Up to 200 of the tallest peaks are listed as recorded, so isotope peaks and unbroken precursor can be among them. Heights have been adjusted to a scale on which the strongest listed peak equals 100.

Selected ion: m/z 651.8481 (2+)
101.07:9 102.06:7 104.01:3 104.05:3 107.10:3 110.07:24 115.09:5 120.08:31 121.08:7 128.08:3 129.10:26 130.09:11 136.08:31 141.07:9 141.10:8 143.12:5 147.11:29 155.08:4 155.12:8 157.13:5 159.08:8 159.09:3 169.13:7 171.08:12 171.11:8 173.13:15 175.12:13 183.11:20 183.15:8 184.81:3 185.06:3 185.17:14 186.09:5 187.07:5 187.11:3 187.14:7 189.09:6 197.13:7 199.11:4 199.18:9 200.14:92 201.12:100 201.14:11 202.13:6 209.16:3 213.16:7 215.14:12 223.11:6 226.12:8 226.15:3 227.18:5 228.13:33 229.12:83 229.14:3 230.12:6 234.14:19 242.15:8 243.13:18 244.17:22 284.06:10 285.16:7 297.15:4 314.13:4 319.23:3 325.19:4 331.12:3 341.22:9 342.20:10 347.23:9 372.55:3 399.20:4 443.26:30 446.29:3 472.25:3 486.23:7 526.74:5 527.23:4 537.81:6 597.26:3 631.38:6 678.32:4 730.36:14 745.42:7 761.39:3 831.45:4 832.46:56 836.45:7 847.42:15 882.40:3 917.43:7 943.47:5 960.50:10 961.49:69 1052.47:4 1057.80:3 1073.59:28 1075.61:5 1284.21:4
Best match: DLLESNANVISK
Posterior probability: 0.99
PTMs: none | Monoisotopic mass: 1301.6827 Da | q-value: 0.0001 | Protein match: Collectin-12 (colec12, A5PMY6) | Protein positions: 151-162 | Measured neutral mass: 1301.682 Da | Residues whose order the peaks leave open: D1-L2, A7-N8
Identified fragments: 201.12 a2, 229.12 b2, 961.49 y9, 832.46 y8, 147.11 y1, 129.10 y1-H2O, 234.14 y2, 130.09 y1-NH3, 342.20 b3, 347.23 y3, 285.16 int ANV, 745.42 y7, 102.06 imm E, 230.12 b2 iso1, 631.38 y6, 202.13 a2 iso1, 943.47 y9-H2O, 399.20 int NANV, 446.29 y4, 472.25 y9-H2O^2

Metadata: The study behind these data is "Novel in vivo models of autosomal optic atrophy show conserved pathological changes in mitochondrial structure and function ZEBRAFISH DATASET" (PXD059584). organism=Danio rerio. The sample: material: larval heads. Enzyme used for proteolysis: trypsin. The instrument used was Q Exactive. These are deconvoluted peaks, so an ion of higher charge, the precursor included, can appear at its 1+ m/z.